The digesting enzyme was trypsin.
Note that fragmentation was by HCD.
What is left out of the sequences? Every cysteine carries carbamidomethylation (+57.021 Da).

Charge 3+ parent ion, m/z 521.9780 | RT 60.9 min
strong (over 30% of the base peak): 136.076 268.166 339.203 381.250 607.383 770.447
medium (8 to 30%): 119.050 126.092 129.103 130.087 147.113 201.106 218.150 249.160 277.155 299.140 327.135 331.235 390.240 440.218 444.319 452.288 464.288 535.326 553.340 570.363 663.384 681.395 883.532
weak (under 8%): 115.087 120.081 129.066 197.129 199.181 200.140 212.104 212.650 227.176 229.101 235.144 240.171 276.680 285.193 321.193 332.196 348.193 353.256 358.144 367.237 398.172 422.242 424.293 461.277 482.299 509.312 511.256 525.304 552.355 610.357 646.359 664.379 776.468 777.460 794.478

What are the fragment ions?
  147.113 y(1)
  218.150 y(2)
  331.235 y(3)
  444.319 y(4)
  607.383 y(5)
  770.447 y(6)
  883.532 y(7)
  339.203 b(3)
  452.288 b(4)
  553.340 b(5)
  681.395 b(6)
  794.478 b(7)
  129.103 y(1)-18
  130.087 y(1)-17
  200.140 y(2)-18
  321.193 b(3)-18
  535.326 b(5)-18
  268.166 b(5)-18^2
  663.384 b(6)-18
  332.196 b(6)-18^2
  776.468 b(7)-18
  424.293 a(4)
  199.181 int LL-28
  227.176 int LL
  249.160 int LY-28
  277.155 int LY
  299.140 int YY-28
  327.135 int YY
  390.240 int YLL
  440.218 int LYY
  461.277 int YLLA
  136.076 imm Y

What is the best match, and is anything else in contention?
[Acetyl]-APKLTQLYYLLAK
Chance of being right: 0.99
Next best: n/a